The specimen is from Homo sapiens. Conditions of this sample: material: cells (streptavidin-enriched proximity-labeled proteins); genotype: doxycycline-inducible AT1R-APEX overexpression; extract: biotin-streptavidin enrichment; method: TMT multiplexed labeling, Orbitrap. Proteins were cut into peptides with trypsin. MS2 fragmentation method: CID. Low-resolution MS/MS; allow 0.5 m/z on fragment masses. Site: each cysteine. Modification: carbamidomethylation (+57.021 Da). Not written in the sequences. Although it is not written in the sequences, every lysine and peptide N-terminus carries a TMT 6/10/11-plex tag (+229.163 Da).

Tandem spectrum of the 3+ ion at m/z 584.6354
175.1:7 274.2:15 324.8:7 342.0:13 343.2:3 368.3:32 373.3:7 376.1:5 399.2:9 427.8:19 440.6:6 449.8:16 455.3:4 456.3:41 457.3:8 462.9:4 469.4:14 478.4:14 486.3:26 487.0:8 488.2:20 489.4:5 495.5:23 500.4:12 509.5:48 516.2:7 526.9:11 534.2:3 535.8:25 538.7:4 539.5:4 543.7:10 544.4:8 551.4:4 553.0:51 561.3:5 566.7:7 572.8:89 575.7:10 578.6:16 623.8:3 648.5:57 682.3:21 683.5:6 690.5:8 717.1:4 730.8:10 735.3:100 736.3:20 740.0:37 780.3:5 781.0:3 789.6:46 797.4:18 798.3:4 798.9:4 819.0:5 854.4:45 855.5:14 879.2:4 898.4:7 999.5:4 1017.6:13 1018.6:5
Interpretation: LLPEDGYSCDVVR [near certain]
Modifications: only the fixed ones
Formula: C73[13C]4H123N18[15N]O25S
Monoisotopic mass: 1750.8763 Da
Mass error: +4.6 ppm
Cleavages seen: 10 of 12
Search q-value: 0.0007
Source protein: Afadin (AFDN, P55196)
Protein positions: 934-946
Cleavage: one end was not made by the enzyme
Ion assignments: y1 (175.1), y2 (274.2), y5^2+ (324.8), y6^2+ (368.3), y3 (373.3), b5^2+ (399.2), b6^2+ (427.8), y7^2+ (449.8), b2 (456.3), b2 iso1 (457.3), y8-18^2+ (469.4), y8^2+ (478.4), y4 (488.2), y4 iso1 (489.4), b7-18^2+ (500.4), b7^2+ (509.5), y9-18^2+ (526.9), y9^2+ (535.8), b8-18^2+ (543.7), b8^2+ (553.0), precursor-18^3+ (578.6), b9-18^2+ (623.8), y11^2+ or y5 (648.5), b4 (682.3), b4 iso1 (683.5), b10^2+ (690.5), b11-18^2+ (730.8), y6 (735.3), y6 iso1 (736.3), b11^2+ (740.0), b12^2+ (789.6), b5 (797.4), b5 iso1 (798.3), b6 (854.4), b6 iso1 (855.5), y7 (898.4), b7-18 (999.5), b7 (1017.6), b7 iso1 (1018.6)